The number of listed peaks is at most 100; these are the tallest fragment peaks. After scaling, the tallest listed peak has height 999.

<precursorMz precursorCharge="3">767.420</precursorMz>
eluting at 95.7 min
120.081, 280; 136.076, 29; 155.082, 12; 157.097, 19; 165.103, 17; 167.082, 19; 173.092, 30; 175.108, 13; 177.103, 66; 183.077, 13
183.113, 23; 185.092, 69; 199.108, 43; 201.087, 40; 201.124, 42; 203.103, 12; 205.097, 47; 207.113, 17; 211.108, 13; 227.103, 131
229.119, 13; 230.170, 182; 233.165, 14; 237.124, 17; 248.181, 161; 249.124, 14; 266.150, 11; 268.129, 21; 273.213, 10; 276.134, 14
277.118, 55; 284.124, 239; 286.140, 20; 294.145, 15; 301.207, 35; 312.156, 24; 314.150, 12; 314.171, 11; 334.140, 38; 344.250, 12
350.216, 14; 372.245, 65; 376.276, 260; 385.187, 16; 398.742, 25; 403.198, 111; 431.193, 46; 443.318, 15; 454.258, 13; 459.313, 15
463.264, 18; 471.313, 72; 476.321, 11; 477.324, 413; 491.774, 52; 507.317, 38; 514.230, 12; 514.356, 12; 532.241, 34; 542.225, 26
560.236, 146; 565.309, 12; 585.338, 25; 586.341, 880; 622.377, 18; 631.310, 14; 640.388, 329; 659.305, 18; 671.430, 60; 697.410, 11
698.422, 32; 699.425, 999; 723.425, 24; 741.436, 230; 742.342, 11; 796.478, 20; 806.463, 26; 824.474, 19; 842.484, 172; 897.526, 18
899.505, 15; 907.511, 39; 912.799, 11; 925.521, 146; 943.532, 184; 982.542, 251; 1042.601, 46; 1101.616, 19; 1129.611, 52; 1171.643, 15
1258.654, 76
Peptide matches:
- (+229.16)-AAVDIPEGFEVTTTYTK(+229.16) (prob. 99%)
PTMs: a TMT 6/10/11-plex tag on the N-terminus and a TMT 6/10/11-plex tag on K17 | Formula: C99[13C]8H168N20[15N]2O33 | Explained intensity: 86% | Cleavages seen: 16 of 16 | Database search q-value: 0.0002 | Protein: RE62495p (SmydA-9, Q8SYH2) | Protein positions: 239-255 | Precursor neutral mass: 2299.238 Da
Peak labels:
b5	699.43
b4	586.34
y2	477.32
y3	640.39
imm F	120.08
y1	376.28
b8	982.54
internal PEG	284.12
y4	741.44
y6	943.53
tag ion	230.17
y5	842.48
b7	925.52
internal PEGFE	560.24
internal PE	227.10
b10	1258.65
b3	471.31
internal TT-H2O	185.09
internal GF-CO	177.10
b2	372.25
a5	671.43
internal FE	277.12
b9	1129.61
internal GF	205.10
y7	1042.60
internal PEGF	431.19
internal PE-CO	199.11
internal VT	201.12
b7-H2O	907.51
internal EGF	334.14
b1	301.21
imm Y	136.08
y4-H2O	723.43
internal VT-H2O	183.11
internal AVD	286.14
b6	796.48
y5-H2O	824.47
a9	1101.62
internal PEGFEV	659.31
y3-H2O	622.38
y6-H2O^2	463.26
a7	897.53
y8	1171.64
y2-H2O	459.31
a3	443.32
internal FE-CO	249.12
internal DI	229.12
internal TT-CO	175.11
a2	344.25
internal TT	203.10
a1	273.21

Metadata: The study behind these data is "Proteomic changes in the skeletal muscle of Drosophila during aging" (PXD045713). Sample species: Drosophila melanogaster. Proteins were cut into peptides with trypsin. Instrument = Orbitrap Fusion; fragmentation = HCD.